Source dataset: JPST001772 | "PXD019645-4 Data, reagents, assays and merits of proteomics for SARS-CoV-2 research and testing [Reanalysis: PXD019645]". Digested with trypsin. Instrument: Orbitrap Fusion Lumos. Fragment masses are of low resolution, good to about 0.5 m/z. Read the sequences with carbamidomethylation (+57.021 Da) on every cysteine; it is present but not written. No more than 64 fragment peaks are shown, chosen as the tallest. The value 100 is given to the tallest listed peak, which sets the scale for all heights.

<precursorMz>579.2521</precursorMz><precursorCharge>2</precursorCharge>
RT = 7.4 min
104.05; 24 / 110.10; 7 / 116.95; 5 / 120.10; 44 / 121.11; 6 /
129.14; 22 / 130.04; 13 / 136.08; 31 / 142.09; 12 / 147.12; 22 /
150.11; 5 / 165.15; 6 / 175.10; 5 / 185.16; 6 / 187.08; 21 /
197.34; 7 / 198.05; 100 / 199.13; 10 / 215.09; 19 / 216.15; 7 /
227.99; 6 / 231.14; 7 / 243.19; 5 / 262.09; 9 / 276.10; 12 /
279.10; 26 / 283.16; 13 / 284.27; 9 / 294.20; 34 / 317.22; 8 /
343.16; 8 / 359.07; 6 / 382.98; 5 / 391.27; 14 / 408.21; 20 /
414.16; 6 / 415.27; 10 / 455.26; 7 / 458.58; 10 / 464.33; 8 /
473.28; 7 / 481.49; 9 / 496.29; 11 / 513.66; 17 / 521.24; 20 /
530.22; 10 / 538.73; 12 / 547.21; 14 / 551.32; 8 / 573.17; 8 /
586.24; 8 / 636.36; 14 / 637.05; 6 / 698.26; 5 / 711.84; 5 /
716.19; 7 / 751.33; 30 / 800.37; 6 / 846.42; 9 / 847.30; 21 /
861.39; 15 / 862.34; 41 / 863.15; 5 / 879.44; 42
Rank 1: MM[+15.9949]QDDLNFK [fairly high]
Modified residues: oxidation on M2; Chemical formula: C48H76N12O17S2; Monoisotopic mass: 1156.4893 Da; Error: +0.3 ppm; Explained intensity: 39%; Bond coverage: 8 of 8; Measured neutral mass: 1156.490 Da; Order taken from the database: none
Fragment ions: y1 at 147.12; y2 at 294.20; y3 at 408.21; y4 at 521.24; y5 at 636.36; y6 at 751.33; y7 at 879.44; y8(2+) at 513.66; b2 at 279.10; y1-H2O at 129.14; y2-H2O at 276.10; y3-NH3 at 391.27; y7-H2O at 861.39; b7-H2O at 846.42; b7-NH3 at 847.30; immonium F at 120.10